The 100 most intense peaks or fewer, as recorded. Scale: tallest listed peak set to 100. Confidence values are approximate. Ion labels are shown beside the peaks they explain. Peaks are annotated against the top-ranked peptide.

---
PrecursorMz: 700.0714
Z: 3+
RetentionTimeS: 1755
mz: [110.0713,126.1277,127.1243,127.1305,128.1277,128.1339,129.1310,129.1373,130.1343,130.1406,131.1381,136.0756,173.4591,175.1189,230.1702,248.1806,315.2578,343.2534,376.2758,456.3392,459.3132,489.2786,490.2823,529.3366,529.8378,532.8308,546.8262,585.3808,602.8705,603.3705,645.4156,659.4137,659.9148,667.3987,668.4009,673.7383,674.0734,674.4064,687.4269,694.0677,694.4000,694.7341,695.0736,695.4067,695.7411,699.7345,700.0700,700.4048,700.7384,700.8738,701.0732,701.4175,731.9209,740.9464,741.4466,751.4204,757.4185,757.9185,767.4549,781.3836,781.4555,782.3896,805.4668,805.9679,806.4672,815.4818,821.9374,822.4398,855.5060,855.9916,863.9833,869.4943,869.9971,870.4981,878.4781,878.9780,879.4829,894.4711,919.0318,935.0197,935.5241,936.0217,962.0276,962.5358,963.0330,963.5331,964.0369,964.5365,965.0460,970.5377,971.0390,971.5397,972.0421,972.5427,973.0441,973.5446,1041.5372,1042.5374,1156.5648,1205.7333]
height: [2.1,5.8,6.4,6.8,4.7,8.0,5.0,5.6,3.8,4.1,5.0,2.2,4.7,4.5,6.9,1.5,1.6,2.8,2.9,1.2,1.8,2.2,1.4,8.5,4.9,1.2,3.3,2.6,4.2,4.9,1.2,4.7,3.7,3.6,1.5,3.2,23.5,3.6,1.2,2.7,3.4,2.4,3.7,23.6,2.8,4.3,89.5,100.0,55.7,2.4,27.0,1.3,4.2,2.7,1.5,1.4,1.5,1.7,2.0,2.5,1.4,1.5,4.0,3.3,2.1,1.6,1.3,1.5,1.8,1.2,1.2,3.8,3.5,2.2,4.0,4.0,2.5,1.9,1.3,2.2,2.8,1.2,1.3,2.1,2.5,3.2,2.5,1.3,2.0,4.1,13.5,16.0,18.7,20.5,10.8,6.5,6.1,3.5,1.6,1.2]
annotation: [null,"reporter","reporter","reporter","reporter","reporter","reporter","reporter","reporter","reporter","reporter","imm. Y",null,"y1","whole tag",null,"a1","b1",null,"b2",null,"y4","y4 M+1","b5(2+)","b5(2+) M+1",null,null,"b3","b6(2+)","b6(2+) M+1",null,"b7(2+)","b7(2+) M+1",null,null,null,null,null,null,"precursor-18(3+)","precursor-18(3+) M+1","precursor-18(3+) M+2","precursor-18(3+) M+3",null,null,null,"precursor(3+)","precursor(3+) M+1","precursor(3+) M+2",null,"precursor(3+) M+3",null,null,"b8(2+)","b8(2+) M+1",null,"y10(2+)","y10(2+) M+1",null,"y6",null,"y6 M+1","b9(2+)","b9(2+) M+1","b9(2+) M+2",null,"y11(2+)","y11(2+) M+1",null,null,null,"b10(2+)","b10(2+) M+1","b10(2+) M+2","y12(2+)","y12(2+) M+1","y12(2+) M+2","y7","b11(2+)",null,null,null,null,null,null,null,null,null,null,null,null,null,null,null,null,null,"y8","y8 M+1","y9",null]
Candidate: [TMT6plex]-LLEK[TMT6plex]DFIYEQVSR [0.99]
Modifications: a TMT 6/10/11-plex tag on the N-terminus and a TMT 6/10/11-plex tag on K4; Theoretical neutral mass: 2097.1876 Da; Explained intensity: 68%; Backbone bonds with an ion: 12 of 12; Protein: Coiled-coil domain-containing protein 146 (CCDC146, Q8IYE0); Taxon: Homo sapiens; Measured neutral mass: 2097.192 Da

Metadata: The material is from Homo sapiens. Experimental condition: material: sperm from semen; clinical group: normal. The proteins had been digested by trypsin. How were the spectra acquired? On Orbitrap Fusion, using HCD.